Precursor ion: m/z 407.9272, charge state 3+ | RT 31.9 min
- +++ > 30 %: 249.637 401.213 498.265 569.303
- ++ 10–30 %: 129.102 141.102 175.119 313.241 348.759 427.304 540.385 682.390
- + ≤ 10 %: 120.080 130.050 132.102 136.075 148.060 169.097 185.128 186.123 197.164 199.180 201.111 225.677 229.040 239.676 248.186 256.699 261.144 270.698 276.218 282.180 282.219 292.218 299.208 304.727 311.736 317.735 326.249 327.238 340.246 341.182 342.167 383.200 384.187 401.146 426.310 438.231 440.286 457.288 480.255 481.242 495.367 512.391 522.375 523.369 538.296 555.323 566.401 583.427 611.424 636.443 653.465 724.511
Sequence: [Carbamidomethyl]-KIKIIAPPER (confidence 80%); or K[Carbamidomethyl]IKIIAPPER (confidence 10%)
Localization is not certain.
Measured neutral mass: 1220.760 Da
Peak labels (best match): 498.265 is y4; 401.213 is y3; 569.303 is y5; 249.637 is y4 2+; 141.102 is b2-H2O 2+; 540.385 is b4; 175.119 is y1; 427.304 is b3; 682.390 is y6; 724.511 is b6; 522.375 is b4-H2O; 653.465 is b5; 186.123 is b1; 481.242 is y4-NH3; 384.187 is y3-NH3; 169.097 is int AP; 282.180 is b2-NH3; 299.208 is b2; 512.391 is a4; 480.255 is y4-H2O; 270.698 is b4 2+; 201.111 is y3 2+; 327.238 is b5 2+; 426.310 is int KIIA; 636.443 is b5-NH3; 185.128 is int IA; 383.200 is y3-H2O

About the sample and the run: Sample origin: Homo sapiens. Sample details: material: frontal cortex; clinical group: Alzheimer's disease. Protein cleavage by Lys-N. For these measurements the instrument was Orbitrap Eclipse and fragmentation was done by HCD.